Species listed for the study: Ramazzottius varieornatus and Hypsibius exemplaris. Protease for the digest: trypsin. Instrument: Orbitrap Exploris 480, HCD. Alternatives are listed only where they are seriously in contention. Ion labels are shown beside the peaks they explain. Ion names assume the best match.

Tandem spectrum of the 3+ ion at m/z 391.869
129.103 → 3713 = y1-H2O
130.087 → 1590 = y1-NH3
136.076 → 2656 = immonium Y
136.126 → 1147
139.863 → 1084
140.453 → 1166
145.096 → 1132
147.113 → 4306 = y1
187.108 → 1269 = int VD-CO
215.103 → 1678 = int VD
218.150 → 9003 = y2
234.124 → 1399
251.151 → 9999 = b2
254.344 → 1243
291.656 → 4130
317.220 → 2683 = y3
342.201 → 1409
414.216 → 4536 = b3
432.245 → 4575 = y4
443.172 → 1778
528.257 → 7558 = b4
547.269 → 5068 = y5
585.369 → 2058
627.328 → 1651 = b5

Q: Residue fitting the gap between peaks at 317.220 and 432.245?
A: The gap comes to 115.025. The residue that fits is aspartate (D), residue mass 115.027.

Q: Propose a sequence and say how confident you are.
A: LHYNVDDVAK
Confidence: 0.99

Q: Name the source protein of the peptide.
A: Dihydrolipoamide acetyltransferase component of pyruvate dehydrogenase complex (BV898_10983, A0A1W0WHZ7, Hypsibius exemplaris), residues 139 to 148; it is shared, with other genes numbering 1.

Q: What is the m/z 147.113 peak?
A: Ion: y1. m/z: 147.113. Corresponds to the last residue (K), charge 1+.